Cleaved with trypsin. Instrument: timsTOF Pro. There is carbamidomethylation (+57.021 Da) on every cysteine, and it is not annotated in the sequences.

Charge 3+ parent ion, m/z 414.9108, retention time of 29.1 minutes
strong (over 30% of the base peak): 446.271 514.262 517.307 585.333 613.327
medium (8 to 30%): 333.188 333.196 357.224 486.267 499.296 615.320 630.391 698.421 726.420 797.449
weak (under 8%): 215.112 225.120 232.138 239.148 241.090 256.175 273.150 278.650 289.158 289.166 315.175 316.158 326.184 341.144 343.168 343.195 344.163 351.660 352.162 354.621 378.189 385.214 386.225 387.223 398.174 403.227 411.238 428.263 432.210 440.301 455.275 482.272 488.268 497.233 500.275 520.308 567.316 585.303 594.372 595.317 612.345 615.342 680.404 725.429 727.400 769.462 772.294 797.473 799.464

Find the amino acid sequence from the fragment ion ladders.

The precursor m/z of 414.9108 at charge 3+ translates to a neutral mass of 1241.711 Da.

y ions: C-terminus first, starting mass water plus a proton (19.018):
y2 232.138: +213.120 = perhaps G + R, or N + V (order unknown)
y3 333.188: +101.050 = T
y4 446.271: +113.083 = L/I
y5 517.307: +71.036 = A
y6 630.391: +113.084 = L/I
Spacing between the final y ion and MH+: 612.33 = unidentified residues

b ladder as read from the N-terminus, with a proton (1.007) as the base:
b2 256.175: +255.168 = perhaps R + V (order unknown)
b3 385.214: +129.039 = E
b4 514.262: +129.048 = E
b5 613.327: +99.065 = V
b6 726.420: +113.093 = L/I
b7 797.449: +71.029 = A

That gives <gap 255.168>EEVLALT<gap 213.120>; these steps do not settle the rest. L is written for L/I.

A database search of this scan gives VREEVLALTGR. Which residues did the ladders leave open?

255.168: VR, 255.170 by calculation
213.120: GR, 213.123 by calculation
The whole peptide comes to 1241.709 Da, against 1241.711 measured.

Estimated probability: 99%
Peak assignments: y2-NH3 at 215.112, y2 at 232.138, b2-NH3 at 239.148, b2 at 256.175, y3-H2O at 315.175, y3-NH3 at 316.158, y3 at 333.188, internal ALTG at 343.195, a3 at 357.224, b3 at 385.214, y4-H2O at 428.263, y4 at 446.271, a4 at 486.267, b4-NH3 at 497.233, y5-H2O at 499.296, y5-NH3 at 500.275, b4 at 514.262, y5 at 517.307, a5 at 585.333, b5-H2O at 595.317, b5 at 613.327, y6 at 630.391, a6 at 698.421, b6 at 726.420, b7 at 797.449